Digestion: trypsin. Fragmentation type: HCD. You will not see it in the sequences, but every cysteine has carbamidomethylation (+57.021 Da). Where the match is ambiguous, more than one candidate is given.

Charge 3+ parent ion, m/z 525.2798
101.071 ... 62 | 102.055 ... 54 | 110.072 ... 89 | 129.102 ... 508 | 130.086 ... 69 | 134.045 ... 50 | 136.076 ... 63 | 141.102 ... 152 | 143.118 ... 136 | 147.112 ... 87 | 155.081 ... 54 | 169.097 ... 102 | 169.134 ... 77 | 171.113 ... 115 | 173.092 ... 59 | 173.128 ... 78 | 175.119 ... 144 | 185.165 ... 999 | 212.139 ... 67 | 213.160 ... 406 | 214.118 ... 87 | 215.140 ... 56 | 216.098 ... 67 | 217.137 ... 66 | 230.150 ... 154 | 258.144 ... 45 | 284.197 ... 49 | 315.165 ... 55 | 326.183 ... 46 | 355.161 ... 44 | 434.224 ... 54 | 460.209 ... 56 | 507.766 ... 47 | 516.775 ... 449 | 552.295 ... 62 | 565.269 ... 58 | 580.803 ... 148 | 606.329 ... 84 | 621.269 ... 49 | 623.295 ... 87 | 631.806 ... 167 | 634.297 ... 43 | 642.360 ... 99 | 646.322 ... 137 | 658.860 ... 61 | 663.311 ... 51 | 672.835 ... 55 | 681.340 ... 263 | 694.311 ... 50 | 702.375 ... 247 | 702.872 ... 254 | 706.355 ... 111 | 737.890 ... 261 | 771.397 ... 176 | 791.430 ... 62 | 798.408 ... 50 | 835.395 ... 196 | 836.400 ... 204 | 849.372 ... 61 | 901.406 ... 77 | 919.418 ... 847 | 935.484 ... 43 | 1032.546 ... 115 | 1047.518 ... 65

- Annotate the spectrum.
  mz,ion
147.112,y_1 +K
434.224,y_4 +GTE
565.269,y_5 +M
694.311,y_6 +E
919.418,y_8 +PQ
460.209,y_8^2
1047.518,y_9 +K
631.806,y_11^2 +NT
681.340,y_12^2 +V
737.890,y_13^2 +L
213.160,b_2 +VL
129.102,y_1-H2O
130.086,y_1-NH3
258.144,y_2-H2O
901.406,y_8-H2O
623.295,y_11-NH3^2
672.835,y_12-NH3^2
185.165,a_2
212.139,internal-TK-H2O
214.118,internal-VN
216.098,internal-NT
230.150,internal-TK
315.165,internal-VNT
355.161,internal-PQE
101.071,immonium Q
102.055,immonium E

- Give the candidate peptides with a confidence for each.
  VLVNTKPQEMGTEK - 0.99

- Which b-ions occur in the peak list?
  b2.

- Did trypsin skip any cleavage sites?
  No site was missed.

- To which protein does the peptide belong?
  tRNA dimethylallyltransferase (TRIT1, Q9H3H1), residues 133 to 146.

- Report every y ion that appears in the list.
  y1, y4, y5, y6, y8, y9, y11, y12 and y13.